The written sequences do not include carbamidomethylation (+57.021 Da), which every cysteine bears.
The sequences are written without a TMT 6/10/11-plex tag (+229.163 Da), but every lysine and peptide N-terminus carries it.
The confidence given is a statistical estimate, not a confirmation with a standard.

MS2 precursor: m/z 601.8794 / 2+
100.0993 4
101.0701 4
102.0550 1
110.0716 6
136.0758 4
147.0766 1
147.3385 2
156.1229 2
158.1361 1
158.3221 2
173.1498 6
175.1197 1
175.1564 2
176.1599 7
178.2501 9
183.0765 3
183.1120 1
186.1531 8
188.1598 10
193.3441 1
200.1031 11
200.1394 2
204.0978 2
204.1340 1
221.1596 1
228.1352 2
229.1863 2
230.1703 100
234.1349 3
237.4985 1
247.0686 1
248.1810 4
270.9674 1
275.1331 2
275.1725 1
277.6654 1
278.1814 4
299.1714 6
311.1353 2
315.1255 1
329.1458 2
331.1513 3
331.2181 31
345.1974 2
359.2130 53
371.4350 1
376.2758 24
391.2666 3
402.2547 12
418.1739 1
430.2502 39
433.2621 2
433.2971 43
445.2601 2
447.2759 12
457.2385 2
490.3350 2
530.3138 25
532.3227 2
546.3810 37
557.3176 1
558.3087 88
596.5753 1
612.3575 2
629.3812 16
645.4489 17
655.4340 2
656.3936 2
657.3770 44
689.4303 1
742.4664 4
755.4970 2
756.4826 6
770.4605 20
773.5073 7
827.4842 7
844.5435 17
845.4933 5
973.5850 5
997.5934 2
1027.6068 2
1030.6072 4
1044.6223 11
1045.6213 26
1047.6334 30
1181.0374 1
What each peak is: 101.0701 (imm(Q)); 102.0550 (imm(E)); 200.1031 (AQ internal); 200.1394 (QV-28 internal); 228.1352 (QV internal); 230.1703 (cleaved tag); 299.1714 (AQV internal); 331.2181 (a1); 359.2130 (b1); 376.2758 (y1); 402.2547 (a2); 430.2502 (b2); 433.2971 (y2); 530.3138 (a3); 546.3810 (y3); 558.3087 (b3); 629.3812 (a4); 645.4489 (y4); 657.3770 (b4); 742.4664 (a5); 756.4826 (y5-17); 770.4605 (b5); 773.5073 (y5); 827.4842 (b6); 844.5435 (y6)
Shortlist:
1. EAQVLGK (99%)
Modified residues: only the fixed ones; Monoisotopic mass: 1201.7436 Da; Mass error: +0.5 ppm; Share of listed intensity explained: 73%; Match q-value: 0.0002; From protein: Rhotekin (RTKN, Q9BST9); Protein's organism: Homo sapiens; Neutral mass: 1201.744 Da

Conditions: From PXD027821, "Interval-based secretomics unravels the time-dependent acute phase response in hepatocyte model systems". This one is from Homo sapiens. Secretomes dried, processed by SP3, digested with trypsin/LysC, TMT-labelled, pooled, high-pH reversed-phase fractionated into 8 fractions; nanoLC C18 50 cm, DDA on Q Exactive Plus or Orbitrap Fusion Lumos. Digestion: trypsin.